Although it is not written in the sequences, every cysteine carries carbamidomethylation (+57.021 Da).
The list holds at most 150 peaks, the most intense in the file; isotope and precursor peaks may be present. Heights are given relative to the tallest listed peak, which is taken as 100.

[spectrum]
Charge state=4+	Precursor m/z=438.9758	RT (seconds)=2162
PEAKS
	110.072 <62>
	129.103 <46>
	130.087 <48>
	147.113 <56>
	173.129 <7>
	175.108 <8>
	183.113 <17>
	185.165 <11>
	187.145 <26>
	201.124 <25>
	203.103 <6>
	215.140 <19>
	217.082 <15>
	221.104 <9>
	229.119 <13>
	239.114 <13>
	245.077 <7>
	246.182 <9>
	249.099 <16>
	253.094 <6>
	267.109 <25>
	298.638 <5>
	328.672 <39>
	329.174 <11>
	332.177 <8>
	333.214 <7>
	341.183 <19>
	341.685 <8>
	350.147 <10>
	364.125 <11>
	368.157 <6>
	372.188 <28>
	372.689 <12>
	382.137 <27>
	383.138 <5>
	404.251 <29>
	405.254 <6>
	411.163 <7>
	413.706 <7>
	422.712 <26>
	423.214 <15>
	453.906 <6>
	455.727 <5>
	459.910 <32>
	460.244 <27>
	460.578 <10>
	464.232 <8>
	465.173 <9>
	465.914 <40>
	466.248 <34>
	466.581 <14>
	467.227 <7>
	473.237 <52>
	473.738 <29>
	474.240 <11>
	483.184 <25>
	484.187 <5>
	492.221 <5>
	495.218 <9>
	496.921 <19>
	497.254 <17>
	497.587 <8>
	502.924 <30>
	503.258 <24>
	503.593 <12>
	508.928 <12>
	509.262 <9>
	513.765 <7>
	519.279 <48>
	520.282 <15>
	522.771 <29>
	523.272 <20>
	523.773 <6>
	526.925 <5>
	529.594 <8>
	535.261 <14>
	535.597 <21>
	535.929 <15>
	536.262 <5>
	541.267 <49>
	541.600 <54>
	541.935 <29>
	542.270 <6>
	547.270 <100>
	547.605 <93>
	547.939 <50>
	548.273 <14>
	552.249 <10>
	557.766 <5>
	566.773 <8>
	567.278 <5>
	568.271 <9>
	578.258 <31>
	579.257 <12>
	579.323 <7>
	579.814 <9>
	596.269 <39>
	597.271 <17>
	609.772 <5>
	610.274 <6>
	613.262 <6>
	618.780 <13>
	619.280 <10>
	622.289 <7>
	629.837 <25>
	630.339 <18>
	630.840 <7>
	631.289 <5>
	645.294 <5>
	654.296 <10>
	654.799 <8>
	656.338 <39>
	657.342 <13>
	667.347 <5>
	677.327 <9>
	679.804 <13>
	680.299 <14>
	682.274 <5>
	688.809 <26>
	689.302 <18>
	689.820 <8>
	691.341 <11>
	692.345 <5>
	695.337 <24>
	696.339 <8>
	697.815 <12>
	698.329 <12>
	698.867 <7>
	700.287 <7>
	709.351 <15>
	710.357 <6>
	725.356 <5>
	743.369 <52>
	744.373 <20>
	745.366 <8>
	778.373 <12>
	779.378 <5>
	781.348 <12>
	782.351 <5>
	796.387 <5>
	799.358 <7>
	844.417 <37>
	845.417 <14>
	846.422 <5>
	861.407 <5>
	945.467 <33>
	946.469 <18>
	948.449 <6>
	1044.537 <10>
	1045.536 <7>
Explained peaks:
147.11	y1 +K
246.18	y2 +V
333.21	y3 +S
404.25	y4 +A
519.28	y5 +D
656.34	y6 +H
328.67	y6++
743.37	y7 +S
372.19	y7++
844.42	y8 +T
422.71	y8++
945.47	y9 +T
473.24	y9++
1044.54	y10 +V
522.77	y10++
629.84	y12++ +TL
465.91	y13+++ +H
508.93	y14+++ +E
547.27	y15+++ +D
229.12	b2 +LD
495.22	b4 +EH
596.27	b5 +T
298.64	b5++
709.35	b6 +L
129.10	y1-H2O
130.09	y1-NH3
725.36	y7-H2O
413.71	y8-H2O++
464.23	y9-H2O++
513.77	y10-H2O++
578.26	b5-H2O
691.34	b6-H2O
201.12	a2
467.23	a4
568.27	a5
175.11	internal-TT-CO
187.15	internal-TL-CO
203.10	internal-TT
215.14	internal-TL
217.08	internal-DE-CO
221.10	internal-HT-H2O
239.11	internal-HT
245.08	internal-DE
249.10	internal-EH-H2O
253.09	internal-HD
267.11	internal-EH
350.15	internal-EHT-H2O
364.13	internal-DEH-H2O
368.16	internal-EHT
382.14	internal-DEH
411.16	internal-SHDA
483.18	internal-DEHT
110.07	imm H
329.17	y6++ isotope
372.69	y7++ isotope
383.14	internal-DEH isotope
405.25	y4 isotope
423.21	y8++ isotope
466.25	y13+++ isotope
466.58	y13+++ 2nd isotope
473.74	y9++ isotope
474.24	y9++ 2nd isotope
484.19	internal-DEHT isotope
509.26	y14+++ isotope
520.28	y5 isotope
523.27	y10++ isotope
523.77	y10++ 2nd isotope
547.61	y15+++ isotope
547.94	y15+++ 2nd isotope
548.27	y15+++ 3rd isotope
579.26	b5-H2O isotope
597.27	b5 isotope
630.34	y12++ isotope
630.84	y12++ 2nd isotope
657.34	y6 isotope
692.35	b6-H2O isotope
710.36	b6 isotope
744.37	y7 isotope
845.42	y8 isotope
846.42	y8 2nd isotope
946.47	y9 isotope
1045.54	y10 isotope
Best match: LDEHTLVTTSHDASVK
Match confidence: firm
Precursor error: +2.9 ppm | Bond coverage: 15 of 15 | Taxon: Homo sapiens | Residues the ladder does not order: none

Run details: Taxonomy: Homo sapiens. Precursor fragmentation: HCD.